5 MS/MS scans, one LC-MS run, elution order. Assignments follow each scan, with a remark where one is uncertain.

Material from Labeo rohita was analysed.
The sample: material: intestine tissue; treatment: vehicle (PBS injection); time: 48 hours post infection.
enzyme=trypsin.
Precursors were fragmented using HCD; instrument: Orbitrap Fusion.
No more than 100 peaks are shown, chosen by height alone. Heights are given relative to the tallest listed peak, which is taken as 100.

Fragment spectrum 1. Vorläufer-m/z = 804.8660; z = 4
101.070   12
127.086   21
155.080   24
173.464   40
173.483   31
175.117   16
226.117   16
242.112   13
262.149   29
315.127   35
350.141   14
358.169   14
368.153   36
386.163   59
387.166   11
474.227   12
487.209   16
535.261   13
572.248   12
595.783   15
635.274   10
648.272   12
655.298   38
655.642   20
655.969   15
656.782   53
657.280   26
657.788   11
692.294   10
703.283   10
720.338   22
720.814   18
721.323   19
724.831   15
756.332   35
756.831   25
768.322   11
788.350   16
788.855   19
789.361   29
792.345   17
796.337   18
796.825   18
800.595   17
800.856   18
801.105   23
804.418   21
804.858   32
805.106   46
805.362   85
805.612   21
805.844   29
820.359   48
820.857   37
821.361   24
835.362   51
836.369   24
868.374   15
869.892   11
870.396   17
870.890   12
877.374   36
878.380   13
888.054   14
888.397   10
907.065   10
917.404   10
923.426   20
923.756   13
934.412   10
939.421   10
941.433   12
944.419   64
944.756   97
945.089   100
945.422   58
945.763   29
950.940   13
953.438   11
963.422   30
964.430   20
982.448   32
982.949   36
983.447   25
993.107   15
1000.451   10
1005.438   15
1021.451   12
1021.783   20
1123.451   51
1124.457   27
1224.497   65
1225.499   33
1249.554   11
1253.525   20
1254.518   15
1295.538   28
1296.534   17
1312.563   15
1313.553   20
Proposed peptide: GPSGSP(+15.99)GPDGNKGEPGAVGAAGAP(+15.99)GHQGAAGM(+15.99)P(+15.99)GER
Estimated probability: 35%
Fragment annotation:
- y1, 175.117
- y4, 474.227
- y8, 820.359
- y9, 877.374
- y10, 1005.438
- y13, 1312.563
- y13^2, 656.782
- y14^2, 692.294
- y15^2, 720.814
- y16^2, 756.332
- y19^2, 869.892
- y22^2, 982.448
- y22^3, 655.298
- y31^3, 944.419
- y34^3, 1021.451
- b2, 155.080
- b3, 242.112
- b5, 386.163
- b9, 768.322
- b14, 1253.525
- b18^2, 789.361
- b22^2, 917.404
- y10-CH4SO, 941.433
- y13-NH3, 1295.538
- y13-NH3^2, 648.272
- b5-H2O, 368.153
- b8-H2O, 635.274
- b24-H2O^2, 1000.451
- a2, 127.086
- a5, 358.169
- p-CH4SO^4, 788.855
- p-NH3^4, 800.595
- p^4, 804.858
- internal-PGA, 226.117
- internal-GSP(+15.99)G, 315.127
- immonium Q, 101.070
- b5 13C, 387.166
- y13^2 13C, 657.280
- y16^2 13C, 756.831
- p^4 13C, 805.106
- p^4 13C2, 805.362
- p^4 13C3, 805.612
- y8 13C, 821.361
- y19^2 13C, 870.396
- y9 13C, 878.380
- y31^3 13C, 944.756
- y31^3 13C2, 945.089
- y31^3 13C3, 945.422
- y22^2 13C, 982.949
- y22^2 13C2, 983.447
- y34^3 13C, 1021.783
- b14 13C, 1254.518
- y13-NH3 13C, 1296.534

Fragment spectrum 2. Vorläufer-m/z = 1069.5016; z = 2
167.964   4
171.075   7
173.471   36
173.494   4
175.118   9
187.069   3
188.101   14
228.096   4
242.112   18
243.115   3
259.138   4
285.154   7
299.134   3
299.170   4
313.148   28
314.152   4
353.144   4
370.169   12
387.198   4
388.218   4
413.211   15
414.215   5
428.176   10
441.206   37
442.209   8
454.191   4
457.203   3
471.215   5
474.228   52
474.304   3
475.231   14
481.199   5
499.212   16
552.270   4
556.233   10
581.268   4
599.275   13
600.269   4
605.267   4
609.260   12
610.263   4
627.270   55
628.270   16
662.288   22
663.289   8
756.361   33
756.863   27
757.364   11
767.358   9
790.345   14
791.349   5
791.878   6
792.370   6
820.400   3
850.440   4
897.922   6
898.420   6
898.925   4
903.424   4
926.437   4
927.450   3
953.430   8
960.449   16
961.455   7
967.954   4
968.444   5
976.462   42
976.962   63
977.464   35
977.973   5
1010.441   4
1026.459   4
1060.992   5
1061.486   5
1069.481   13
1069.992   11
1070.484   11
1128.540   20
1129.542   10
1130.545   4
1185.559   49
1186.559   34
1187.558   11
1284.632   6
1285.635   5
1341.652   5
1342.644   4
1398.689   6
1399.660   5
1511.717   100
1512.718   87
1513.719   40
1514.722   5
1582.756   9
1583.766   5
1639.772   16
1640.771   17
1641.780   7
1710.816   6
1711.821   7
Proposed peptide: GEP(+15.99)GAAGAP(+15.99)GGVGPAGLQGMP(+15.99)GER
Estimated probability: 70%
Fragment annotation:
- y1, 175.118
- y4, 474.228
- y5, 605.267
- y6, 662.288
- y7, 790.345
- y8, 903.424
- y9, 960.449
- y11, 1128.540
- y12, 1185.559
- y13, 1284.632
- y14, 1341.652
- y16, 1511.717
- y16^2, 756.361
- y17, 1582.756
- y17^2, 791.878
- y18, 1639.772
- y18^2, 820.400
- y19, 1710.816
- y22^2, 976.462
- b2, 187.069
- b5, 428.176
- b6, 499.212
- b7, 556.233
- b8, 627.270
- b12, 953.430
- b13, 1010.441
- y4-NH3, 457.203
- y22-NH3^2, 967.954
- b6-H2O, 481.199
- b8-H2O, 609.260
- a6, 471.215
- a8, 599.275
- p-NH3^2, 1060.992
- internal-P(+15.99)G, 171.075
- internal-P(+15.99)GG, 228.096
- internal-P(+15.99)GA, 242.112
- internal-GAP(+15.99)G, 299.134
- internal-GLQ, 299.170
- internal-P(+15.99)GAA, 313.148
- internal-P(+15.99)GAAG, 370.169
- internal-P(+15.99)GAAGA, 441.206
- internal-P(+15.99)GA 13C, 243.115
- internal-P(+15.99)GAA 13C, 314.152
- internal-P(+15.99)GAAGA 13C, 442.209
- y4 13C, 475.231
- b8-H2O 13C, 610.263
- b8 13C, 628.270
- y6 13C, 663.289
- y16^2 13C, 756.863
- y16^2 13C2, 757.364
- y7 13C, 791.349
- y9 13C, 961.455
- y22^2 13C, 976.962
- y22^2 13C2, 977.464
- y22^2 13C3, 977.973
- p-NH3^2 13C, 1061.486
- y11 13C, 1129.542
- y11 13C2, 1130.545
- y12 13C, 1186.559
- y12 13C2, 1187.558
- y13 13C, 1285.635
- y16 13C, 1512.718
- y16 13C2, 1513.719
- y16 13C3, 1514.722
- y17 13C, 1583.766
- y18 13C, 1640.771
- y18 13C2, 1641.780
- y19 13C, 1711.821

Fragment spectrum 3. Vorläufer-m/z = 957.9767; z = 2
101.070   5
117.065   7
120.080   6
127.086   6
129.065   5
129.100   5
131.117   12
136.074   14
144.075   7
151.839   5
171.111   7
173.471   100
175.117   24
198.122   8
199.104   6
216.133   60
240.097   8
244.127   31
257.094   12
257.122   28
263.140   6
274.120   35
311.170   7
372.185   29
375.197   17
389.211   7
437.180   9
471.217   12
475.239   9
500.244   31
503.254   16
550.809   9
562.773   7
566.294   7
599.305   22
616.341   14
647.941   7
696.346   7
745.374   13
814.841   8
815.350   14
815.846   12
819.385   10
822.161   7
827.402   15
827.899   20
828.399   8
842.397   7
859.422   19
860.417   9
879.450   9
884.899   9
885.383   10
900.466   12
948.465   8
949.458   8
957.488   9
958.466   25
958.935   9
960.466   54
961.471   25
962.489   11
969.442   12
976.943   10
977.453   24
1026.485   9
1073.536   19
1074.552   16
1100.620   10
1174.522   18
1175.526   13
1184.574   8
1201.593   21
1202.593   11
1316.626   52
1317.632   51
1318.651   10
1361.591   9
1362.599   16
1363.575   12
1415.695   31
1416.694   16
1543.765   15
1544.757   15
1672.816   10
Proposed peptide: (+57.02)-SVQQVDQLTNELQAER
Estimated probability: 70%
Fragment annotation:
- y1, 175.117
- y3, 375.197
- y4, 503.254
- y5, 616.341
- y6, 745.374
- y7, 859.422
- y8, 960.466
- y9, 1073.536
- y10, 1201.593
- y11, 1316.626
- y12, 1415.695
- y13, 1543.765
- b2, 244.127
- b3, 372.185
- b4, 500.244
- b5, 599.305
- b7, 842.397
- y10-NH3, 1184.574
- y14-H2O^2, 827.402
- y14-NH3^2, 827.899
- a1, 117.065
- a2, 216.133
- p-NH3^2, 949.458
- internal-QQ, 257.122
- internal-QQVD, 471.217
- immonium Q, 101.070
- y14-NH3^2 13C, 828.399
- y8 13C, 961.471
- y10 13C, 1202.593
- y11 13C, 1317.632
- y12 13C, 1416.694
- y13 13C, 1544.757

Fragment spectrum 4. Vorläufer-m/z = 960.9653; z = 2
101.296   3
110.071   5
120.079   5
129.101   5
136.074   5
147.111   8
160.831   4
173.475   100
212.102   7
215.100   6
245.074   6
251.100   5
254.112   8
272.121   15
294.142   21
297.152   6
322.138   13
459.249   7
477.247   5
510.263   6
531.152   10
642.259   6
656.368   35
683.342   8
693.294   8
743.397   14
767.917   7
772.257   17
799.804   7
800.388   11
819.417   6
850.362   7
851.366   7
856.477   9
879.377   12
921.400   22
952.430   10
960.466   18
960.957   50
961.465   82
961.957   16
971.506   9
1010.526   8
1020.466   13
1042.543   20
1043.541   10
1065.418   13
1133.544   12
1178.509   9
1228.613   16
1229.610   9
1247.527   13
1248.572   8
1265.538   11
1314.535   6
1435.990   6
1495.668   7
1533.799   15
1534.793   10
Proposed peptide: (+57.02)-TYFSHWADLSPGGAQVK
Estimated probability: 35%
Fragment annotation:
- y1, 147.111
- y7, 656.368
- y8, 743.397
- y9, 856.477
- y10, 971.506
- y11, 1042.543
- y12, 1228.613
- y13^2, 683.342
- y15^2, 800.388
- b2, 322.138
- b5, 693.294
- b6, 879.377
- b8, 1065.418
- b9, 1178.509
- b10, 1265.538
- y1-H2O, 129.101
- y10-H2O^2, 477.247
- b10-H2O, 1247.527
- a2, 294.142
- p-NH3^2, 952.430
- p^2, 960.957
- internal-PGG, 212.102
- internal-PGGAQV, 510.263
- immonium H, 110.071
- immonium F, 120.079
- immonium Y, 136.074
- p^2 13C, 961.465
- y11 13C, 1043.541
- y12 13C, 1229.610

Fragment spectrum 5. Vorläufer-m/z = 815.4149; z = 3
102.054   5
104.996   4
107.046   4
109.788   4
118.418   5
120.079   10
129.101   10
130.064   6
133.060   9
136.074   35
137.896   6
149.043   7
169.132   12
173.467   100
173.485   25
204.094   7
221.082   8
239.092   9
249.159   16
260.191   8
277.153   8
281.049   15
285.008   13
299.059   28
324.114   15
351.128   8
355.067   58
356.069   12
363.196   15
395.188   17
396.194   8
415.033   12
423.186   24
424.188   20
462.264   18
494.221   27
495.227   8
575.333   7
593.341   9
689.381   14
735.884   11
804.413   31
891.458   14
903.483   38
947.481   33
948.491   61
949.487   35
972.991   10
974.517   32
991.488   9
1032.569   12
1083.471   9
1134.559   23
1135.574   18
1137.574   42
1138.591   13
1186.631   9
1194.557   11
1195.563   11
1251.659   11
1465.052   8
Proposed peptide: YLDSTSNVGSGIIYAVN(+0.98)NIVTSR
Estimated probability: 85%
Modifications: deamidation on N17
Molecular formula: C106H170N28O38
Calculated monoisotopic mass: 2443.2231 Da
Backbone bonds with an ion: 9 of 22
Fragment annotation:
- y3, 363.196
- y4, 462.264
- y6, 689.381
- y7, 804.413
- y8, 903.483
- y9, 974.517
- y10, 1137.574
- b2, 277.153
- b12, 1194.557
- a2, 249.159
- immonium Y, 136.074
- b12 13C, 1195.563